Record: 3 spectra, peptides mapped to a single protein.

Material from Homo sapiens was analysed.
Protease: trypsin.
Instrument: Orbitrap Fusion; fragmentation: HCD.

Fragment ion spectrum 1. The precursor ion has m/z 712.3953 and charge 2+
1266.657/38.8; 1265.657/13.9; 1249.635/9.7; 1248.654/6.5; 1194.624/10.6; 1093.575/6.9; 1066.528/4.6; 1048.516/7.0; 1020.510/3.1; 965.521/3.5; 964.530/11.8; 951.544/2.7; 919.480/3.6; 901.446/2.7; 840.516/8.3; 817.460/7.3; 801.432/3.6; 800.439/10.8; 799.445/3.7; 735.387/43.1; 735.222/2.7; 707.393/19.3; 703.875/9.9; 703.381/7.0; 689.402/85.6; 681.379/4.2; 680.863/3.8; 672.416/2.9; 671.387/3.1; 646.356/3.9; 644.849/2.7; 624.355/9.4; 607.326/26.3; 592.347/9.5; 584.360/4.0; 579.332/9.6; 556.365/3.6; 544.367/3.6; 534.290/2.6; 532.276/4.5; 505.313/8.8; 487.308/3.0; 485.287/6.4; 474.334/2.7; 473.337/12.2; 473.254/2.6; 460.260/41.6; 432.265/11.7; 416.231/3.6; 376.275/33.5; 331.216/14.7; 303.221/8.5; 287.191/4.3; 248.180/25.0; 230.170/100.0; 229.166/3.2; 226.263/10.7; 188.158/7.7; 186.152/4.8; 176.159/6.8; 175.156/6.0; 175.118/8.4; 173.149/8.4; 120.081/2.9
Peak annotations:
376.28 → y1 +K[+229.1629]
505.31 → y2 +E
592.35 → y3 +S
689.40 → y4 +P
817.46 → y5 +Q
964.53 → y6 +F
1093.58 → y7 +E
331.22 → b1 +[+229.1629]-T
460.26 → b2 +E
607.33 → b3 +F
735.39 → b4 +Q
919.48 → b6 +PS
1048.52 → b7 +E
487.31 → y2-H2O
671.39 → y4-H2O
799.45 → y5-H2O
800.44 → y5-NH3
901.45 → b6-H2O
303.22 → a1
432.27 → a2
579.33 → a3
707.39 → a4
703.38 → precursor-H2O^2+
703.88 → precursor-NH3^2+
120.08 → immonium F
230.17 → tag ion
Interpretation: [+229.1629]-TEFQPSEK[+229.1629] (firm)

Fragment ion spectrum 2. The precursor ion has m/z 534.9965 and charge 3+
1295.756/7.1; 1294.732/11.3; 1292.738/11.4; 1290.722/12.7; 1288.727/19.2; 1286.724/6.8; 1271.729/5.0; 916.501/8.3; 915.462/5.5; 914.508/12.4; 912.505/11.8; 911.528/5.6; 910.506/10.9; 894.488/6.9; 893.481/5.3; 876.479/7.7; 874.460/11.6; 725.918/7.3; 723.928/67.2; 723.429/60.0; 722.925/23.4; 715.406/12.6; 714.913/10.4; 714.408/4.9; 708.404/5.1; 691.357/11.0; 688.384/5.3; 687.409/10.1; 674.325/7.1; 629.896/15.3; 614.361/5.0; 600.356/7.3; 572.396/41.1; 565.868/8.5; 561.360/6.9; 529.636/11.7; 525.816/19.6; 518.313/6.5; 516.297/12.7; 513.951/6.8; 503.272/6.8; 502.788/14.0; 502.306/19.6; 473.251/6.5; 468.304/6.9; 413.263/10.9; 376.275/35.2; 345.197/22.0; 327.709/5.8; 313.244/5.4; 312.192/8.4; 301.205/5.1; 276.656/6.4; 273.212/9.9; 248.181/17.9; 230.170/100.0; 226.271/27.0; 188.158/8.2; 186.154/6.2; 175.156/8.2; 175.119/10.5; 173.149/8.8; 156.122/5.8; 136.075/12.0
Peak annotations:
376.28 → y1 +K[+229.1629]
572.40 → y3 +PV
565.87 → y6^2+ +SNK[+229.1629]
629.90 → y7^2+ +Q
345.20 → b1 +[+229.1629]-D
473.25 → b2 +Q
674.33 → b4 +SN
516.30 → b5^2+ +K[+229.1629]
614.36 → b7^2+ +PV
230.17 → tag ion
Interpretation: [+229.1629]-DQSNK[+229.1629]PVK[+229.1629] (good)

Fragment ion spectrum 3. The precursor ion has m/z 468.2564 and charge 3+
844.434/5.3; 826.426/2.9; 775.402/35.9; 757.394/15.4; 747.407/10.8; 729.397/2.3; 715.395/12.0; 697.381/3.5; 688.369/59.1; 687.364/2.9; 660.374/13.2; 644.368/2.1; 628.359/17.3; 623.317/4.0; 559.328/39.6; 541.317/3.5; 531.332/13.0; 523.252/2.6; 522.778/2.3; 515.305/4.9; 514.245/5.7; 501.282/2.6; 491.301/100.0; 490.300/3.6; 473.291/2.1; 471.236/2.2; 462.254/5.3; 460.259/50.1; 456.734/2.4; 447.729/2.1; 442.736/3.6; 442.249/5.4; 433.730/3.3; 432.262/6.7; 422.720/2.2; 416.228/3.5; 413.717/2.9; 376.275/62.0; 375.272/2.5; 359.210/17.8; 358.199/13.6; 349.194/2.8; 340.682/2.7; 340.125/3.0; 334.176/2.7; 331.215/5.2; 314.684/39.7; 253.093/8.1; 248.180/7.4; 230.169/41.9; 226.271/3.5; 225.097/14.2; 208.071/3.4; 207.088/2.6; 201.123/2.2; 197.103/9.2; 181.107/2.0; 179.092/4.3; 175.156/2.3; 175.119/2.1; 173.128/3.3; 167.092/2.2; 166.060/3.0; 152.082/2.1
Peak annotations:
376.28 → y1 +K[+229.1629]
491.30 → y2 +D
628.36 → y3 +H
314.68 → y3^2+
715.40 → y4 +S
358.20 → y4^2+
844.43 → y5 +E
422.72 → y5^2+
522.78 → y7^2+ +TV
359.21 → b1 +[+229.1629]-E
460.26 → b2 +T
559.33 → b3 +V
688.37 → b4 +E
775.40 → b5 +S
456.73 → b6^2+ +H
514.25 → b7^2+ +D
473.29 → y2-H2O
697.38 → y4-H2O
349.19 → y4-H2O^2+
826.43 → y5-H2O
413.72 → y5-H2O^2+
442.25 → b2-H2O
541.32 → b3-H2O
757.39 → b5-H2O
447.73 → b6-H2O^2+
331.22 → a1
432.26 → a2
531.33 → a3
660.37 → a4
747.41 → a5
462.25 → precursor-H2O^3+
173.13 → TV-CO internal
197.10 → SH-CO internal
201.12 → TV internal
207.09 → SH-H2O internal
225.10 → SH internal
253.09 → HD internal
340.13 → SHD internal
230.17 → tag ion
Interpretation: [+229.1629]-ETVESHDK[+229.1629] (firm)

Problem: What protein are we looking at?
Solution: Little elongation complex subunit 1 (ICE1, Q9Y2F5).